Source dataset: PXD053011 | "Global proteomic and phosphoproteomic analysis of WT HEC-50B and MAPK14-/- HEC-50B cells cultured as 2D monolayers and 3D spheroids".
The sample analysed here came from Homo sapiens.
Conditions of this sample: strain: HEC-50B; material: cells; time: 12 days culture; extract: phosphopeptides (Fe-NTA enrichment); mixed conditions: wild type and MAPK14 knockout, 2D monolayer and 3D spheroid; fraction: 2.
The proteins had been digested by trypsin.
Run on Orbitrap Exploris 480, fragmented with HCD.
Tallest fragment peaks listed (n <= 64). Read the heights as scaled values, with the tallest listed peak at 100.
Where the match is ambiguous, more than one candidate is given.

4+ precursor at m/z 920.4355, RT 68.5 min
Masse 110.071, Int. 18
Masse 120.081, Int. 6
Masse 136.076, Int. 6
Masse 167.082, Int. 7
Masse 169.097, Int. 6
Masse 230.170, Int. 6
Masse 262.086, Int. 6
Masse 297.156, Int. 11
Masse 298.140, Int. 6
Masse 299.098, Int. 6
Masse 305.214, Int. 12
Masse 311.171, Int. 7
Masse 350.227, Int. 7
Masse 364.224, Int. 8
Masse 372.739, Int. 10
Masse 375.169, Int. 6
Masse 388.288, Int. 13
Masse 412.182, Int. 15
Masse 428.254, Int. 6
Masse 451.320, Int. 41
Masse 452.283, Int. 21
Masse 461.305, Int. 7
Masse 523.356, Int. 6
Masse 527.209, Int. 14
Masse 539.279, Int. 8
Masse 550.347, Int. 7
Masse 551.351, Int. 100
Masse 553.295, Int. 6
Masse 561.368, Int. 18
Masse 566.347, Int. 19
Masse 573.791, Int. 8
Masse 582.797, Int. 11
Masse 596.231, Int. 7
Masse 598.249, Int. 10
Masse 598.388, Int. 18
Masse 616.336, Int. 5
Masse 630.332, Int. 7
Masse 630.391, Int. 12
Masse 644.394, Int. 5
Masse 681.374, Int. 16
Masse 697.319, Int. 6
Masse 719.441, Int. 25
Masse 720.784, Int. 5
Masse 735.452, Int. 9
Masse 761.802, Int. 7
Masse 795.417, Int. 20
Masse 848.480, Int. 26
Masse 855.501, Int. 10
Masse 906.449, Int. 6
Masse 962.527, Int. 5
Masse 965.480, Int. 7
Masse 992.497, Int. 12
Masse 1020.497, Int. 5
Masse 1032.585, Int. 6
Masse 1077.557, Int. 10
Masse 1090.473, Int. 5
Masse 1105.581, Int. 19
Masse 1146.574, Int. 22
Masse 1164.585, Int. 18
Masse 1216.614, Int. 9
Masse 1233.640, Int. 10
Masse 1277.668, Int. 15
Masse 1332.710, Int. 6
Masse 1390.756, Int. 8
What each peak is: 451.320 (y1), 566.347 (y2), 681.374 (y3), 795.417 (y4), 1090.473 (y6), 452.283 (b1), 551.351 (b2), 719.441 (b4), 848.480 (b5), 962.527 (b6), 1077.557 (b7), 1164.585 (b8), 1277.668 (b9), 1390.756 (b10), 906.449 (y5-NH3), 992.497 (y6-H3PO4), 1105.581 (y7-H3PO4), 553.295 (y7-H3PO4^2), 1233.640 (y8-H3PO4), 1332.710 (y9-H3PO4), 965.480 (y15-H3PO4^2), 630.391 (b3-H2O), 1146.574 (b8-H2O), 523.356 (a2), 169.097 (int(PA)), 262.086 (int(M[Oxidation]N)), 297.156 (int(PAQ)), 298.140 (int(PAE)), 375.169 (int(LM[Oxidation]N)), 412.182 (int(PAEN)), 527.209 (int(PAEND)), 598.249 (int(PAQDGE)), 120.081 (immonium F), 305.214 (cleaved tag)
Possible sequences: {"[TMTpro]-FVPAENDSILM[Oxidation]NPAQDGEVQLS[Phospho]QNDDK[TMTpro]": 0.90}
Elemental formula: C141[13C]14H247N36[15N]4O58PS | Mass error: -7.8 ppm | Share of listed intensity explained: 68% | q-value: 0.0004 | From protein: TP53-binding protein 1 (TP53BP1, Q12888) | Organism: Homo sapiens | Neutral mass: 3677.713 Da | Stretches of unproven order: P3-A4, M11-L21, S22-Q23